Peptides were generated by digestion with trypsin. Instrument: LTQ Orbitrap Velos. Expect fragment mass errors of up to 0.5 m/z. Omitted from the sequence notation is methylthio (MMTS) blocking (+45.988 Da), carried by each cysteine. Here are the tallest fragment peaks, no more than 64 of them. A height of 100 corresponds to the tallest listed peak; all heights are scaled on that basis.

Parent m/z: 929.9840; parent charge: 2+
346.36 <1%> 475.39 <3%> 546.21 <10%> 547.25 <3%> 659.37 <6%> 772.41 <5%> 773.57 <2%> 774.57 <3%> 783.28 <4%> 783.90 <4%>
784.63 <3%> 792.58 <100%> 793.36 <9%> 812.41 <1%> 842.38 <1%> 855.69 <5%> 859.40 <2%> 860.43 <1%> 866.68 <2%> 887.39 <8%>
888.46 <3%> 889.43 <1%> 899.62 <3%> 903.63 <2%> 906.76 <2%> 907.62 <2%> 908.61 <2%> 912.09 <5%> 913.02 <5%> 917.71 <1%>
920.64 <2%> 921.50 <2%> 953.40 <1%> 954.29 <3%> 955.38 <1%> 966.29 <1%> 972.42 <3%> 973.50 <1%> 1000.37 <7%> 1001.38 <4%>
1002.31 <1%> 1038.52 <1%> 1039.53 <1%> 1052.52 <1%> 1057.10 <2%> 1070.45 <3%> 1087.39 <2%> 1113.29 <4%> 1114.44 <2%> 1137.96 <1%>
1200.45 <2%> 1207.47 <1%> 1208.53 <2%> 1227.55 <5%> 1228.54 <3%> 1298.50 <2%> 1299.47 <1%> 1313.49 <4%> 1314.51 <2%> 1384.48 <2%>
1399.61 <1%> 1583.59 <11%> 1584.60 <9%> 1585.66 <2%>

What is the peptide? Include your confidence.
FQPSTANLLDLLAENGR [99%]

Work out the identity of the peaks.
792.58 y15²⁺
1583.59 y15
546.21 y5
1584.60 y15 iso1
887.39 y8
1000.37 y9
659.37 y6
772.41 y7
1227.55 y11
1313.49 b12
783.28 y15-H2O²⁺
1001.38 y9 iso1
1070.45 b10-NH3
972.42 b9
888.46 y8 iso1
1228.54 y11 iso1
954.29 b9-H2O
547.25 y5 iso1
1314.51 b12 iso1
1298.50 y12
773.57 y7 iso1
973.50 b9 iso1
1299.47 y12 iso1

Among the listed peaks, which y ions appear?
y5, y6, y7, y8, y9, y11, y12 and y15.

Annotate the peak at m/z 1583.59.
m/z 1583.59 represents y15, namely the last 15 residues (PSTANLLDLLAENGR), charge 1+.

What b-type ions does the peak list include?
b9 and b12.

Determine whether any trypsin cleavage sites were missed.
No missed sites.